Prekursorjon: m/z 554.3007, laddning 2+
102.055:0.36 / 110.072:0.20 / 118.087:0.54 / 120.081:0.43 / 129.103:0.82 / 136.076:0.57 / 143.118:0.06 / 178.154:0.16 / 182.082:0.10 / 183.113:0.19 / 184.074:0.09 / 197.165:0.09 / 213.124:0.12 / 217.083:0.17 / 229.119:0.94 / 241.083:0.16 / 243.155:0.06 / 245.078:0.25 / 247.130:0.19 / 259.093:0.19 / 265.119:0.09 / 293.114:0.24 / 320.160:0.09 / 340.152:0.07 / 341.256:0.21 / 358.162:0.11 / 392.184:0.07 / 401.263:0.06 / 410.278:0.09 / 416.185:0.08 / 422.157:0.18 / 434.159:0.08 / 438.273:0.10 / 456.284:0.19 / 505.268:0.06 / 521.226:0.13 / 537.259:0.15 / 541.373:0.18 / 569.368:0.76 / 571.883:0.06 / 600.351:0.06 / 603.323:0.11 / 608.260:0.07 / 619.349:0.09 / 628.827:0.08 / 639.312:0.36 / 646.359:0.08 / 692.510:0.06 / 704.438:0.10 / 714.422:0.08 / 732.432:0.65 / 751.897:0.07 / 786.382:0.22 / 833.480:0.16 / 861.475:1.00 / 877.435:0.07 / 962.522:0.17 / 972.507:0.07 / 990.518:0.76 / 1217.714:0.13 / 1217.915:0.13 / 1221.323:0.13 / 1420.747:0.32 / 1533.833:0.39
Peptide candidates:
  LDVLKYEEV, 80%
  LDVKLYEEV, 15%
The peaks leave doubt about the order of one residue pair.
Peak assignments for the leading candidate: 118.09 (y1); 247.13 (y2); 229.12 (b2); 569.37 (b5); 732.43 (b6); 861.48 (b7); 990.52 (b8); 358.16 (y3-H2O); 521.23 (y4-H2O); 714.42 (b6-H2O); 972.51 (b8-H2O); 541.37 (a5); 704.44 (a6); 833.48 (a7); 962.52 (a8); 241.08 (int EE-H2O); 259.09 (int EE); 265.12 (int YE-CO); 293.11 (int YE); 341.26 (int VLK); 422.16 (int YEE); 456.28 (int DVLK); 102.06 (imm. E); 136.08 (imm. Y)

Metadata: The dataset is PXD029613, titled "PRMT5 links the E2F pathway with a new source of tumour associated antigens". The origin of the sample is Homo sapiens. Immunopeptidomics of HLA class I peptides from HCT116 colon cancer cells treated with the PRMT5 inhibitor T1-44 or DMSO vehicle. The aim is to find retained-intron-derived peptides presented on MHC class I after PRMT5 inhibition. The sample: strain: HCT116; material: colon cancer cells. Prep note: protease digestion skipped. Instrument for these spectra: Orbitrap Fusion Lumos.